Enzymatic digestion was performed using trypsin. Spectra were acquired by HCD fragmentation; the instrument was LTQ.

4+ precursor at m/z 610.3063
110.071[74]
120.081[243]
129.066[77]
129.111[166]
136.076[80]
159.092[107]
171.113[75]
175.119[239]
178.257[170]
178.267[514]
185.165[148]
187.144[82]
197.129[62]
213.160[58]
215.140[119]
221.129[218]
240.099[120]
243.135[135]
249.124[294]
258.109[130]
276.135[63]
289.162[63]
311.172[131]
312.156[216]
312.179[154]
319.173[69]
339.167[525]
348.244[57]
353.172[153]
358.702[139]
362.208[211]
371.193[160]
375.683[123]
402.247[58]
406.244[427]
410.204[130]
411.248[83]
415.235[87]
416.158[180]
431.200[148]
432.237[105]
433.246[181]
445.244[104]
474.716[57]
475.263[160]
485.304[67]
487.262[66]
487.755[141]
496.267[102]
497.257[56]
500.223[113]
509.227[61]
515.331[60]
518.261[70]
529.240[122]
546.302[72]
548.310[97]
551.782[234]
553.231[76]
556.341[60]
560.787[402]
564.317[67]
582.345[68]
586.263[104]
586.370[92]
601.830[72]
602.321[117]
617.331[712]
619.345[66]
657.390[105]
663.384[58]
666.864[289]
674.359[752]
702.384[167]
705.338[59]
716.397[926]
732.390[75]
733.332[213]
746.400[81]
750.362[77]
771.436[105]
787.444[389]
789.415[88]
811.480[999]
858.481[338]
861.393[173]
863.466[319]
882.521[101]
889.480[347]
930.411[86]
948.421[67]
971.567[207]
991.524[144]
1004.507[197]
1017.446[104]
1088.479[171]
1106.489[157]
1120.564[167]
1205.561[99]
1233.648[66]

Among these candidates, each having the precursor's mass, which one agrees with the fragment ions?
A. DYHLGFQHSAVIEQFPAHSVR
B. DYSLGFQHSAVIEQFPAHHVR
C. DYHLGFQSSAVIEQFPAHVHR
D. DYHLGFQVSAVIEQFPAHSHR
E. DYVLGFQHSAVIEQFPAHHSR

C. Match counts for b and y ions: 8 for A, 20 for B, 28 for C, 9 for D and 1 for E.

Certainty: 0.99
Fragment assignments: 110.071 -> imm H, 120.081 -> imm F, 136.076 -> imm Y, 171.113 -> internal-LG, 175.119 -> y1, 185.165 -> internal-VI-CO, 213.160 -> internal-VI, 215.140 -> internal-IE-CO, 240.099 -> internal-EQ-H2O, 243.135 -> internal-IE, 258.109 -> internal-EQ, 276.135 -> internal-FQ, 312.179 -> y2, 358.702 -> y6++, 371.193 -> internal-IEQ, 411.248 -> y3, 416.158 -> b3, 431.200 -> b7++, 432.237 -> y7++, 474.716 -> b8++, 487.755 -> y8-NH3++, 496.267 -> y8++, 509.227 -> b9-H2O++, 518.261 -> internal-IEQF, 529.240 -> b4, 548.310 -> y4, 551.782 -> y9-H2O++, 560.787 -> y9++, 586.263 -> b5, 602.321 -> y5-NH3, 617.331 -> y10++, 619.345 -> y5, 666.864 -> y11++, 702.384 -> y12++, 705.338 -> a6, 716.397 -> y6, 733.332 -> b6, 789.415 -> y14++, 861.393 -> b7, 863.466 -> y7, 930.411 -> b8-H2O, 948.421 -> b8, 991.524 -> y8, 1017.446 -> b9-H2O, 1088.479 -> b10-H2O, 1106.489 -> b10, 1120.564 -> y9, 1205.561 -> b11, 1233.648 -> y10
Further peaks fit a co-eluting peptide: TFLALGAAGVSGR (2+), giving 249.124 -> b2, 319.173 -> y3, 362.208 -> b3, 433.246 -> b4, 475.263 -> y5, 546.302 -> y6, 674.359 -> y8, 787.444 -> y9, 858.481 -> y10, 971.567 -> y11